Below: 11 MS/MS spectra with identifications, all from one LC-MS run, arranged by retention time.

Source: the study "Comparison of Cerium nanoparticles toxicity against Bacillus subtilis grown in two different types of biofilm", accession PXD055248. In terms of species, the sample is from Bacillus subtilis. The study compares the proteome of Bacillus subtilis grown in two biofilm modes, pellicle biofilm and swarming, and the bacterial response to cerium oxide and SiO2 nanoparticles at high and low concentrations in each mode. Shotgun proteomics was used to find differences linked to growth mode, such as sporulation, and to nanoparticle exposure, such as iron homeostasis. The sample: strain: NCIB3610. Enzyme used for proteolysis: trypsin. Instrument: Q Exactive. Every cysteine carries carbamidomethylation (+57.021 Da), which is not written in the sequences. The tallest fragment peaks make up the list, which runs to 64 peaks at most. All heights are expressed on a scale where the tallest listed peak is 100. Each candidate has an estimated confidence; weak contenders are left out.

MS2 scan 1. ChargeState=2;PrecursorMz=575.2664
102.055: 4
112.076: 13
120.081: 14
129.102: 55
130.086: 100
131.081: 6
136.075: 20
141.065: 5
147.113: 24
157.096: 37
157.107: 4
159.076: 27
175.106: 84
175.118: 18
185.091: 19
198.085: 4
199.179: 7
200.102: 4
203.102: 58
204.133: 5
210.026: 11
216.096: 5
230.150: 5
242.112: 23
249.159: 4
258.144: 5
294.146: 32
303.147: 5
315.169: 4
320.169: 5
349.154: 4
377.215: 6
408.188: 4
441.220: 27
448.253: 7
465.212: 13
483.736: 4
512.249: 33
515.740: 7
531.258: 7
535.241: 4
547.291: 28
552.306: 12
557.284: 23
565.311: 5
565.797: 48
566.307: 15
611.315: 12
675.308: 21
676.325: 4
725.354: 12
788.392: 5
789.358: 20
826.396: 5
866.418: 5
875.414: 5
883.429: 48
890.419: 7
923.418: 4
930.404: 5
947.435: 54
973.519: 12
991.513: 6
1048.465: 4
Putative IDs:
#1 TTGTNYAFM(+15.99)K, very strong, 99%
Fragment matches: 147.113 (y1), 294.146 (y2), 441.220 (y3), 512.249 (y4), 675.308 (y5), 789.358 (y6), 890.419 (y7), 947.435 (y8), 1048.465 (y9), 203.102 (b2), 129.102 (y1-18), 130.086 (y1-17), 230.150 (y2-64), 377.215 (y3-64), 448.253 (y4-64), 611.315 (y5-64), 883.429 (y8-64), 930.404 (y8-17), 465.212 (y8-18^2), 515.740 (y9-18^2), 185.091 (b2-18), 242.112 (b3-18), 175.106 (a2), 131.081 (int. TG-28), 141.065 (int. TG-18), 159.076 (int. TG), 198.085 (int. TN-18), 216.096 (int. TN), 120.081 (F immonium), 136.075 (Y immonium)

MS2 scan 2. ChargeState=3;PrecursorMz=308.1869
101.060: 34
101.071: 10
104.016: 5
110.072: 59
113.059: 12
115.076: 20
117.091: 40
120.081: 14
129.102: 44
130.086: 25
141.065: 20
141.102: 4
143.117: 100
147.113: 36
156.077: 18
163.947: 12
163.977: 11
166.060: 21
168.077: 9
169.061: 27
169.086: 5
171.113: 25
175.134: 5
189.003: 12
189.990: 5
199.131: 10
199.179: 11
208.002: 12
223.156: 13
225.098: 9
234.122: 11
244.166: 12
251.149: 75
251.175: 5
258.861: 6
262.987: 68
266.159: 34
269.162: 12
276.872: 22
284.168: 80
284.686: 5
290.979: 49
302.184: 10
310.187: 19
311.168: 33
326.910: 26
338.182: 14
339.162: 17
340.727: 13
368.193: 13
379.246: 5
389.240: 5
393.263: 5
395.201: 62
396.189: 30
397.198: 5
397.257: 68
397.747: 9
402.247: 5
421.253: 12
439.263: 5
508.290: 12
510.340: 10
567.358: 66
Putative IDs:
#1 QGGLGIIHK, very strong, 99%
Fragment matches: 147.113 (y1), 284.168 (y2), 397.257 (y3), 199.131 (y3^2), 510.340 (y4), 567.358 (y5), 340.727 (y6^2), 397.747 (y8^2), 129.102 (y1-18), 130.086 (y1-17), 266.159 (y2-18), 379.246 (y3-18), 389.240 (y8-17^2), 168.077 (b2-18), 169.061 (b2-17), 225.098 (b3-18), 338.182 (b4-18), 339.162 (b4-17), 395.201 (b5-18), 396.189 (b5-17), 508.290 (b6-18), 101.071 (a1), 302.184 (prec-18^3), 143.117 (int. GL-28), 171.113 (int. GL), 223.156 (int. IH-28), 251.149 (int. IH), 421.253 (int. GIIH), 110.072 (H immonium)

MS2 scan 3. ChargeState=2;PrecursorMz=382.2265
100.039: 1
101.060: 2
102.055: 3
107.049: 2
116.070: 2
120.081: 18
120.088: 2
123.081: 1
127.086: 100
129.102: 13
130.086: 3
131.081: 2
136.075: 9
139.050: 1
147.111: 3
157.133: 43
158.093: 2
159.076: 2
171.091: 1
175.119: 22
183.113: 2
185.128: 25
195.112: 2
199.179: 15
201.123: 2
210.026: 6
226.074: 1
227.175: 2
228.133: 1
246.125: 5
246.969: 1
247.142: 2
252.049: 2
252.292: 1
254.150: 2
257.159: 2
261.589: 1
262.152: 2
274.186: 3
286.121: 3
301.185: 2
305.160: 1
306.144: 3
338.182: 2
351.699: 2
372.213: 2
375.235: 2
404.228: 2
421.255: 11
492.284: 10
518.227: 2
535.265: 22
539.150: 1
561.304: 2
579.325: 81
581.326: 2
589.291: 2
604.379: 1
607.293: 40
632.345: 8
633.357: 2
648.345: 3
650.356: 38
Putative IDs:
#1 LASAFVR, very strong, 99%
Fragment matches: 175.119 (y1), 274.186 (y2), 421.255 (y3), 492.284 (y4), 579.325 (y5), 650.356 (y6), 185.128 (b2), 158.093 (y1-17), 257.159 (y2-17), 404.228 (y3-17), 561.304 (y5-18), 632.345 (y6-18), 254.150 (b3-18), 157.133 (a2), 131.081 (int. AS-28), 159.076 (int. AS), 247.142 (int. FV), 306.144 (int. SAF), 120.081 (F immonium)

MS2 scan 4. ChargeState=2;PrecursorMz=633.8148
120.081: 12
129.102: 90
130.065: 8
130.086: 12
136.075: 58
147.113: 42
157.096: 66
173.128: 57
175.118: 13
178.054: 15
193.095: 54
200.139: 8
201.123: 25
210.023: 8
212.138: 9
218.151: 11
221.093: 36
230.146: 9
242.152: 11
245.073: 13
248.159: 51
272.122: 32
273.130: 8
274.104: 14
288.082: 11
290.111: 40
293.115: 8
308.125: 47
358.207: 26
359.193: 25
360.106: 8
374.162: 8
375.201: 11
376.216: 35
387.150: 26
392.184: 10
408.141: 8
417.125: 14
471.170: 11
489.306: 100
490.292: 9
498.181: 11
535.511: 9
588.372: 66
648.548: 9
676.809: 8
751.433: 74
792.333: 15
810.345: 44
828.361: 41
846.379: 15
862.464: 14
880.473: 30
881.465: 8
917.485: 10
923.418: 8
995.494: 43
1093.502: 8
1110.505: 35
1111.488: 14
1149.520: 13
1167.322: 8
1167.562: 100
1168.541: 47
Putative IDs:
#1 VGDDEYVLQTK, very strong, 99%
Fragment matches: 147.113 (y1), 248.159 (y2), 376.216 (y3), 489.306 (y4), 588.372 (y5), 751.433 (y6), 880.473 (y7), 995.494 (y8), 1167.562 (y10), 157.096 (b2), 272.122 (b3), 387.150 (b4), 130.086 (y1-17), 230.146 (y2-18), 358.207 (y3-18), 359.193 (y3-17), 862.464 (y7-18), 1093.502 (y9-17), 1149.520 (y10-18), 498.181 (b5-18), 129.102 (a2), 242.152 (int. LQ), 288.082 (int. GDD), 293.115 (int. EY), 360.106 (int. DDE), 408.141 (int. DEY), 417.125 (int. GDDE), 136.075 (Y immonium)

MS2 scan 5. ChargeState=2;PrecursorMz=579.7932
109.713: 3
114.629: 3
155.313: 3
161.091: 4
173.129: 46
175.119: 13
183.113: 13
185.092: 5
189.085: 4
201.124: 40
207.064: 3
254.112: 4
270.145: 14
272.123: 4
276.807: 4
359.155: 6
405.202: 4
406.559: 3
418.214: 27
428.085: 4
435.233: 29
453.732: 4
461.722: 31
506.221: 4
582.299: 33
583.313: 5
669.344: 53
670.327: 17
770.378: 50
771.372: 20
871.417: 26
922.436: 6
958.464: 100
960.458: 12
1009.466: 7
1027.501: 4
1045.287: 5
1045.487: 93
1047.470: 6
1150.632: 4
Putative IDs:
#1 ISSTTSFPYR, very strong, 99%
Fragment matches: 175.119 (y1), 435.233 (y3), 582.299 (y4), 669.344 (y5), 770.378 (y6), 871.417 (y7), 958.464 (y8), 1045.487 (y9), 201.124 (b2), 418.214 (y3-17), 183.113 (b2-18), 270.145 (b3-18), 173.129 (a2), 161.091 (int. ST-28), 189.085 (int. ST)

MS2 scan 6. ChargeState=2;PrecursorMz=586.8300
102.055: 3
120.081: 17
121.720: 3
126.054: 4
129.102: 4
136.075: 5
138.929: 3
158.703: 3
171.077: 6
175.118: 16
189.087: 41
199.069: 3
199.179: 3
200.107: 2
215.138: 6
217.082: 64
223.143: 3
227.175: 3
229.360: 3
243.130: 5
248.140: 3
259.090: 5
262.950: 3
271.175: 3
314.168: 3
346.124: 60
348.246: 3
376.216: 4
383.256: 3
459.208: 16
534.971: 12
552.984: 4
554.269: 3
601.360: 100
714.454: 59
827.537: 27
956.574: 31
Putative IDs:
#1 SEELNLVLQK, strong, 85%
Fragment matches: 714.454 (y6), 827.537 (y7), 956.574 (y8), 217.082 (b2), 346.124 (b3), 459.208 (b4), 129.102 (y1-18), 199.069 (b2-18), 189.087 (a2), 259.090 (int. EE), 102.055 (E immonium)

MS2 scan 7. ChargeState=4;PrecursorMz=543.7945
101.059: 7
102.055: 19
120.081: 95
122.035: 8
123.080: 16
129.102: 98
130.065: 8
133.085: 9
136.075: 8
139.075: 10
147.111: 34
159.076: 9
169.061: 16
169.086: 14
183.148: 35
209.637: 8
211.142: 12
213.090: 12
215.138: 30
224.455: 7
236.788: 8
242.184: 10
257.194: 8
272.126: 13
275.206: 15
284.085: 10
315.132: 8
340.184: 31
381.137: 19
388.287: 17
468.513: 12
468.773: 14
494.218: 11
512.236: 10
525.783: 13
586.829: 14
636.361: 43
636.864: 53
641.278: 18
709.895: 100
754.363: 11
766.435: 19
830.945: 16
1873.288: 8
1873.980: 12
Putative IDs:
#1 EGDPLEIFVDRDGEVILKK, strong, 90%
Fragment matches: 147.111 (y1), 275.206 (y2), 388.287 (y3), 586.829 (y10^2), 636.361 (y11^2), 709.895 (y12^2), 766.435 (y13^2), 468.513 (y16^4), 512.236 (b5), 641.278 (b6), 754.363 (b7), 129.102 (y1-18), 257.194 (y2-18), 169.061 (b2-18), 284.085 (b3-18), 381.137 (b4-18), 494.218 (b5-18), 102.055 (a1), 159.076 (a2), 183.148 (int. PL-28), 211.142 (int. PL), 242.184 (int. LK), 340.184 (int. PLE), 120.081 (F immonium), 636.864 (y11^2 isotope)

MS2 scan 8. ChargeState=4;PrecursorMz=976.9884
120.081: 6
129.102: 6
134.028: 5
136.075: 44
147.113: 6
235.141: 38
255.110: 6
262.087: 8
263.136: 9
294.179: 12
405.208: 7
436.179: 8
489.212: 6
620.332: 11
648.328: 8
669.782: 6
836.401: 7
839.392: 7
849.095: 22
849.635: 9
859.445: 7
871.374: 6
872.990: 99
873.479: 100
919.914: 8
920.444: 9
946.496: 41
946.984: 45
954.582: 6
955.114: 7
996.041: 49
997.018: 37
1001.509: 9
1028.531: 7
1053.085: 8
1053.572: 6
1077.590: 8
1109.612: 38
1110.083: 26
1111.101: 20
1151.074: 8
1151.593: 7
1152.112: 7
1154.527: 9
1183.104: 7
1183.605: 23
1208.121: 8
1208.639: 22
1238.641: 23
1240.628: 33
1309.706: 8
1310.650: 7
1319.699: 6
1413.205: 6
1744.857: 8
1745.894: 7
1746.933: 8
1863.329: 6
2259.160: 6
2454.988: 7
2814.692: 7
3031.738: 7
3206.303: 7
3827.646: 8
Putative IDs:
#1 VYGTNLTGNYANSANM(+15.99)NLVM(+15.99)PPIKAPDSGSLFLQFK, strong, 90%
Fragment matches: 147.113 (y1), 294.179 (y2), 1238.641 (y11), 872.990 (y16^2), 946.496 (y17^2), 996.041 (y18^2), 1109.612 (y20^2), 1183.104 (y21^2), 263.136 (b2), 648.328 (b6), 920.444 (b9), 1154.527 (b11), 129.102 (y1-18), 405.208 (y3-17), 1077.590 (y20-64^2), 1310.650 (y24-17^2), 235.141 (a2), 436.179 (int. YGTN), 489.212 (int. NM(+15.99)NL), 120.081 (F immonium), 136.075 (Y immonium)

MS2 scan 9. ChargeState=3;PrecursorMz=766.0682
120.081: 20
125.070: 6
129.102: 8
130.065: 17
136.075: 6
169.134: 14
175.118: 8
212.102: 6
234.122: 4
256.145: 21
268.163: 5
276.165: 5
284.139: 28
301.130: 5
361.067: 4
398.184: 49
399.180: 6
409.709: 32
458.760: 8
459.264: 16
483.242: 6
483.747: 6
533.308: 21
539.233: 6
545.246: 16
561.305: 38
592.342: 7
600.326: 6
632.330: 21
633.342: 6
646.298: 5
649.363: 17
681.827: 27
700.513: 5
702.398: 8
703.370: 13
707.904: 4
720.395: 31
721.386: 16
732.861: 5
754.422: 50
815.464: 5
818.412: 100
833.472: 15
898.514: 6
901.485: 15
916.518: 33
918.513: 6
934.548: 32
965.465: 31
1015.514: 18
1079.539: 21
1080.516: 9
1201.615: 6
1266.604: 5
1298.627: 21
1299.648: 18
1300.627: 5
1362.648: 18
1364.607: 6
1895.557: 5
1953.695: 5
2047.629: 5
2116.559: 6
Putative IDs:
#1 QPVGPVAAITPWNFPNAM(+15.99)ITR, strong, 90%
Fragment matches: 175.118 (y1), 276.165 (y2), 818.412 (y7), 409.709 (y7^2), 965.465 (y8), 483.242 (y8^2), 1079.539 (y9), 1362.648 (y11), 681.827 (y11^2), 649.363 (b7), 720.395 (b8), 833.472 (b9), 901.485 (y8-64), 561.305 (b6-17), 632.330 (b7-17), 702.398 (b8-18), 703.370 (b8-17), 815.464 (b9-18), 916.518 (b10-18), 212.102 (int. PN), 268.163 (int. PVA), 284.139 (int. PW), 545.246 (int. PWNF), 120.081 (F immonium), 483.747 (y8^2 isotope)

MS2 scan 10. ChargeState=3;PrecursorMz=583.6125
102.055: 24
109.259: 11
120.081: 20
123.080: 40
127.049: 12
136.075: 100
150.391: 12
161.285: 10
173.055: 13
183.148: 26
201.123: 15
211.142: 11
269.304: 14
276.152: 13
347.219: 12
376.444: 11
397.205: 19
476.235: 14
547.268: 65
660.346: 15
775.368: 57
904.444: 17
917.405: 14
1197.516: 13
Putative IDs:
#1 GDPIADLYEDIAAEEK, strong, 90%
Fragment matches: 276.152 (y2), 476.235 (y4), 547.268 (y5), 660.346 (y6), 775.368 (y7), 173.055 (b2), 183.148 (int. PI-28), 211.142 (int. PI), 397.205 (int. DPIA), 102.055 (E immonium), 136.075 (Y immonium)

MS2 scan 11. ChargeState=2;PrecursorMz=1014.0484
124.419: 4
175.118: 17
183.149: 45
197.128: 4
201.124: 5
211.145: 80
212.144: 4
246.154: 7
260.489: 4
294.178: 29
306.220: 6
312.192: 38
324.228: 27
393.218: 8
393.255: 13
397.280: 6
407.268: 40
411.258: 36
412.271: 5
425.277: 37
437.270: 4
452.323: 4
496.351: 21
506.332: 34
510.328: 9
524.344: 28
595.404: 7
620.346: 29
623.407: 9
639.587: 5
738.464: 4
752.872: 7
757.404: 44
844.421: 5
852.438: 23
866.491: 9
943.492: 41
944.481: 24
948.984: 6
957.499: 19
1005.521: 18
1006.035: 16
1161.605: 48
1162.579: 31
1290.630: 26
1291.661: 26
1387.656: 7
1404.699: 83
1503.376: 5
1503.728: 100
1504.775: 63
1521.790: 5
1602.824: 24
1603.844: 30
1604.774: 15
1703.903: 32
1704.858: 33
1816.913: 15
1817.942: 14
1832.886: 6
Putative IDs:
#1 LPITVVNEFAWHNLFAR, very strong, 99%
Fragment matches: 175.118 (y1), 246.154 (y2), 393.218 (y3), 620.346 (y5), 757.404 (y6), 943.492 (y7), 1161.605 (y9), 1290.630 (y10), 1404.699 (y11), 1503.728 (y12), 1602.824 (y13), 852.438 (y14^2), 1816.913 (y15), 957.499 (y16^2), 211.145 (b2), 324.228 (b3), 425.277 (b4), 524.344 (b5), 623.407 (b6), 866.491 (b8), 1521.790 (b13), 1387.656 (y11-17), 948.984 (y16-17^2), 306.220 (b3-18), 407.268 (b4-18), 506.332 (b5-18), 1504.775 (b13-17), 752.872 (b13-17^2), 183.149 (a2), 397.280 (a4), 496.351 (a5), 1005.521 (prec-17^2), 201.124 (int. TV), 294.178 (int. PIT-18), 312.192 (int. PIT), 411.258 (int. PITV), 510.328 (int. PITVV)